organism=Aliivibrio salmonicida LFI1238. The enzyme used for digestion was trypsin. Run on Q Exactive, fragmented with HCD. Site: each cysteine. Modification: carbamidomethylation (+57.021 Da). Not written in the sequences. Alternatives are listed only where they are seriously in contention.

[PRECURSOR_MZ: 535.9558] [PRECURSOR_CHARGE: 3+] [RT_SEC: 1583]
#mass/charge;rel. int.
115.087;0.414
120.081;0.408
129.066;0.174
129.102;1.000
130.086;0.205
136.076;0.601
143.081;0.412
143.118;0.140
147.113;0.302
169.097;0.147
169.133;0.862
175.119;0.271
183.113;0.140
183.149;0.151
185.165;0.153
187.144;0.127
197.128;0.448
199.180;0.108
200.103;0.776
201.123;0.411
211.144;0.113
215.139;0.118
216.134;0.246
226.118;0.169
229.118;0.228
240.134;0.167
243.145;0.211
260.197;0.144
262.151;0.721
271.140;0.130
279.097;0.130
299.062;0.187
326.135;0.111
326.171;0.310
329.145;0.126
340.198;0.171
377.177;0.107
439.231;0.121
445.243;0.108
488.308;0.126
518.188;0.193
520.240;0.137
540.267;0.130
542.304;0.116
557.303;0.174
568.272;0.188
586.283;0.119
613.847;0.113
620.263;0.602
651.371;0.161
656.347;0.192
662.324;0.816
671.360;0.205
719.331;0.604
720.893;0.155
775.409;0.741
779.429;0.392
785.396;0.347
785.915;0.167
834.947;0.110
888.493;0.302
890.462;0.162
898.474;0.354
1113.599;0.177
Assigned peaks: y1-18 129.102 | y1-17 130.086 | immonium Y 136.076 | y1 147.113 | y3^2 187.144 | b2-18 240.134 | y2 260.197 | b4-18 439.231 | y8-18^2 445.243 | y4 488.308 | b5-18 568.272 | b5 586.283 | y5 651.371 | y7 779.429 | y8-17 890.462
Match: EKAQEIQGAYDLIK
Conf.: high
PTMs: none | Chemical formula: C71H116N18O24 | Share of listed intensity explained: 22% | Protein: Co-chaperone protein DjlA (djlA, B6EL52) | Protein positions: 264-277 | Taxon: Aliivibrio salmonicida